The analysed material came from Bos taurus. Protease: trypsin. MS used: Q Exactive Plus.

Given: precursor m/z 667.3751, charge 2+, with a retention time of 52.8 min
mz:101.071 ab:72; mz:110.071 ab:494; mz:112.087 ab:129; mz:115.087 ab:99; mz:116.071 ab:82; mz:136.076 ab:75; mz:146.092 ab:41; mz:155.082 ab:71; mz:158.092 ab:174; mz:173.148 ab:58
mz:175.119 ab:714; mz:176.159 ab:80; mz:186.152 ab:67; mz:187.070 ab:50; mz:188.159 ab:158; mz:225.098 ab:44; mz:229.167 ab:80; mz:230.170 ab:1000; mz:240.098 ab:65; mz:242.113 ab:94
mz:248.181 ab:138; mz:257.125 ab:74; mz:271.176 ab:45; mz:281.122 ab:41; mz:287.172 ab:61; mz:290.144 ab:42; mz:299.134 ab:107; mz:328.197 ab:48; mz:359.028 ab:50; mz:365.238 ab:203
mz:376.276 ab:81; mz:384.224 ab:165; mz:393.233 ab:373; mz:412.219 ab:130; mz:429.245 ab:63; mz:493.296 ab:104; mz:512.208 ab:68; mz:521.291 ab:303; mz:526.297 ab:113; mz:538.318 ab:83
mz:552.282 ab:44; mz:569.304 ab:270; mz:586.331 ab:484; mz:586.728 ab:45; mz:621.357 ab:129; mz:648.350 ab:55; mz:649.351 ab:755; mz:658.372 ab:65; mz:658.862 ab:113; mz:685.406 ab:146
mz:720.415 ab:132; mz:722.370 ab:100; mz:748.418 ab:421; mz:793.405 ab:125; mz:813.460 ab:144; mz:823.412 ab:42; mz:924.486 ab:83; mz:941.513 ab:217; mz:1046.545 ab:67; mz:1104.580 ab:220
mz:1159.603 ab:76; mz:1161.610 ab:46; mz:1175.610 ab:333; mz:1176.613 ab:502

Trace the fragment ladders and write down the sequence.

The precursor appears at m/z 667.3751 with charge 2+; its neutral mass is 1332.736 Da.

For the y series, read from the C-terminus and start from water plus a proton (19.018):
y1 175.119: +156.101 = R
y ion 586.331: +411.212 = a gap, not read here
y ion 813.460: +227.129 = possibly A + R, or L/I + N, or Q + V (order not shown)
y ion 941.513: +128.053 = Q
Delta mass, final y ion to intact peptide (MH+): 392.23 = Y with the terminal +229.16

b series | from N-terminus | start H+ (1.007):
b1 393.233: +392.226 = Y with the terminal +229.16
b2 521.291: +128.058 = Q
b3 649.351: +128.060 = Q
b4 748.418: +99.067 = V
b ion 1046.545: +298.127 = a gap, not read here
Subtract the last b ion from the whole peptide (MH+, less water): 269.19 = possibly L/I + R (order not shown)

Between the cleavages of b 1046.545 and y 175.119, by the precursor mass: 113.09 = L/I

That gives (tmt)-YQQV{298.127}LR; these steps do not settle the rest. Leu and Ile weigh the same, so both are written L.

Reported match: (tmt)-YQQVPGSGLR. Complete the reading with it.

PGSG accounts for the 298.127 gap (calc. 298.128).
The whole peptide comes to 1332.735 Da, against 1332.736 measured.

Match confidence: secure
Interpreted peaks: 230.170 intact tag; 649.351 b3; 175.119 y1; 586.331 y6; 748.418 b4; 393.233 b1; 521.291 b2; 569.304 y6-17; 941.513 y9; 365.238 a1; 158.092 y1-17; 813.460 y8; 412.219 PGSGL internal; 621.357 a3; 112.087 R-17 immonium; 658.862 parent-17^2; 299.134 PGSG internal; 493.296 a2; 242.113 PGS internal; 924.486 y9-17; 136.076 Y immonium; 257.125 QQ internal; 101.071 Q immonium; 155.082 PG internal; 1046.545 b8; 658.372 parent-18^2; 328.197 y3-17; 271.176 y2-17